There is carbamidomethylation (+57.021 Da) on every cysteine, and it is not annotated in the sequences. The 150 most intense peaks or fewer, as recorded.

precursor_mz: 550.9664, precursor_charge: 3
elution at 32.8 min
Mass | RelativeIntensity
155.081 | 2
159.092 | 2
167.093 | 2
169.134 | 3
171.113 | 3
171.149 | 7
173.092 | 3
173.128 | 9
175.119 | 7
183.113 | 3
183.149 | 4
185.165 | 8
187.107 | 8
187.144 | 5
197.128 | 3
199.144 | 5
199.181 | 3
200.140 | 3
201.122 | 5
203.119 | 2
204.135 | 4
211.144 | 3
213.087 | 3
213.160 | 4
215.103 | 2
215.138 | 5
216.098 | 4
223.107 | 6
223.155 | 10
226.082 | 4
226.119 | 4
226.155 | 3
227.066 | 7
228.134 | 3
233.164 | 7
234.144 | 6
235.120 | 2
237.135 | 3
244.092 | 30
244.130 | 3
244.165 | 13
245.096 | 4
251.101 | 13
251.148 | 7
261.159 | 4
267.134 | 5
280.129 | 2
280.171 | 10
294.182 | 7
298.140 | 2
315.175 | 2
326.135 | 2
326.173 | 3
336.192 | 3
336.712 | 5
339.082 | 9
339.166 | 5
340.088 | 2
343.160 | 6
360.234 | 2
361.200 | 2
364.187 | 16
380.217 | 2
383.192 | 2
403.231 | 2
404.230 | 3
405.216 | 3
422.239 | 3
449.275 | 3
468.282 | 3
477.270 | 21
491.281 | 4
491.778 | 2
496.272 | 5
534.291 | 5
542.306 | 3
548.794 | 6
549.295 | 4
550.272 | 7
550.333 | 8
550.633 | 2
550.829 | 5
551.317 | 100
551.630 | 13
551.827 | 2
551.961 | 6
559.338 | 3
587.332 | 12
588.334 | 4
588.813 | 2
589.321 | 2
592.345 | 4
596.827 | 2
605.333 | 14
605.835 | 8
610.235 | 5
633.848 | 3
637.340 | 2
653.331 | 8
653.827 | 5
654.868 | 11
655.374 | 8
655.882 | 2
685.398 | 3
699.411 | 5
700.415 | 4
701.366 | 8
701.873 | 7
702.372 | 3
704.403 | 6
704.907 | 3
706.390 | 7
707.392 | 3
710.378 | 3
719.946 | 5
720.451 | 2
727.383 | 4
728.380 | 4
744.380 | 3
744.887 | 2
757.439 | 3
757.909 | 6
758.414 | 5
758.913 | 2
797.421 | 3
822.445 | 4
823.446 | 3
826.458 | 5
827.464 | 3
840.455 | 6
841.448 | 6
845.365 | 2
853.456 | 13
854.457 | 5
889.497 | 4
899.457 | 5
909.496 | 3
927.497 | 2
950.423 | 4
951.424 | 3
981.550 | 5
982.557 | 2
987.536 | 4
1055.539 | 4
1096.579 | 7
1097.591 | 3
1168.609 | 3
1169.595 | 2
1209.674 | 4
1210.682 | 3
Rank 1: DQVVLDKFNGIQFK
Certainty: 99%
Modifications: none
Chemical formula: C76H119N19O22
Intensity explained: 24%
Backbone bonds with an ion: 10 of 13
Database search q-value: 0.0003
Precursor neutral mass: 1649.877 Da
Identified fragments: 244.09 b2, 605.33 y10^2+, 853.46 y7, 654.87 y11^2+, 605.84 y10^2+ isotope, 655.37 y11^2+ isotope, 227.07 b2-NH3, 706.39 y6, 294.18 y2, 1096.58 y9, 548.79 y9^2+, 704.40 y12^2+, 343.16 b3, 854.46 y7 isotope, 981.55 y8, 226.08 b2-H2O, 216.10 a2, 592.35 y5, 491.28 y8^2+, 1209.67 y10, 245.10 b2 isotope, 549.30 y9^2+ isotope, 707.39 y6 isotope, 422.24 y3, 1097.59 y9 isotope, 1210.68 y10 isotope, 405.22 y3-NH3, 704.91 y12^2+ isotope, 404.23 y3-H2O, 744.38 b13-NH3^2+, 326.14 b3-NH3, 744.89 b13-NH3^2+ isotope, 982.56 y8 isotope, 596.83 y10-NH3^2+, 927.50 b8-H2O

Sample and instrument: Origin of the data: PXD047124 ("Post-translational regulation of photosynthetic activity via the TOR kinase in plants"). The sample material stems from Nicotiana benthamiana. Conditions of this sample: material: leaf; treatment: vehicle (DMSO). Digestion was done with trypsin. Acquisition: HCD on Q Exactive.